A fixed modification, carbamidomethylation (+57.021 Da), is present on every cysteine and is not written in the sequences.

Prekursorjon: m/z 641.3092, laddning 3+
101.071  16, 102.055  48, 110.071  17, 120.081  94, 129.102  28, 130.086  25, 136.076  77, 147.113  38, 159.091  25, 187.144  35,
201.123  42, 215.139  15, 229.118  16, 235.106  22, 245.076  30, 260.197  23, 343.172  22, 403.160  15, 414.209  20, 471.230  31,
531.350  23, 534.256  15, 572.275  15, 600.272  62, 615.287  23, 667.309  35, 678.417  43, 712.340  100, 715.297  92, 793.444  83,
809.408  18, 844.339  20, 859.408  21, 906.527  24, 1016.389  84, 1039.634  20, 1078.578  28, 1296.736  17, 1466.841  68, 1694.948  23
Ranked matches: {"RADAGEDEGDLDFSALLK": "firm, 99%"}
Mods: none
Intensity explained: 65%
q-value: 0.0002
Protein: Myosin-binding protein C, fast-type (mybpc2b, A0A8M1N4T5)
Position in protein: 145-162
Fragment matches:
101.071  16 <unassigned>, 102.055  48 <immonium E>, 110.071  17 <unassigned>, 120.081  94 <immonium F>, 129.102  28 <y1-H2O+>, 130.086  25 <y1-NH3+>, 136.076  77 <unassigned>, 147.113  38 <y1+>, 159.091  25 <unassigned>, 187.144  35 <y3++>,
201.123  42 <int DL-CO>, 215.139  15 <unassigned>, 229.118  16 <int DL>, 235.106  22 <int FS>, 245.076  30 <int ED>, 260.197  23 <y2+>, 343.172  22 <b3+>, 403.160  15 <unassigned>, 414.209  20 <b4+>, 471.230  31 <b5+>,
531.350  23 <y5+>, 534.256  15 <unassigned>, 572.275  15 <a6+>, 600.272  62 <b6+>, 615.287  23 <unassigned>, 667.309  35 <unassigned>, 678.417  43 <y6+>, 712.340  100 <unassigned>, 715.297  92 <b7+>, 793.444  83 <y7+>,
809.408  18 <unassigned>, 844.339  20 <b8+>, 859.408  21 <unassigned>, 906.527  24 <y8+>, 1016.389  84 <b10+>, 1039.634  20 <unassigned>, 1078.578  28 <y10+>, 1296.736  17 <unassigned>, 1466.841  68 <unassigned>, 1694.948  23 <unassigned>

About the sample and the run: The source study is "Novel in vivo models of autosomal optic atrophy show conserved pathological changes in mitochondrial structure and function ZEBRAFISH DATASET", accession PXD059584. Sampled organism(s): Danio rerio. 25 larval heads lysed in LYSE buffer with beads and sonication; iST kit (PreOmics) digestion; C18 nano-LC (Ultimate 3000 RSLCnano) on Q Exactive, HCD; MaxQuant label-free quantification. The sample: material: larval heads. The digesting enzyme was trypsin. Acquired on Q Exactive. These are deconvoluted peaks, so an ion of higher charge, the precursor included, can appear at its 1+ m/z.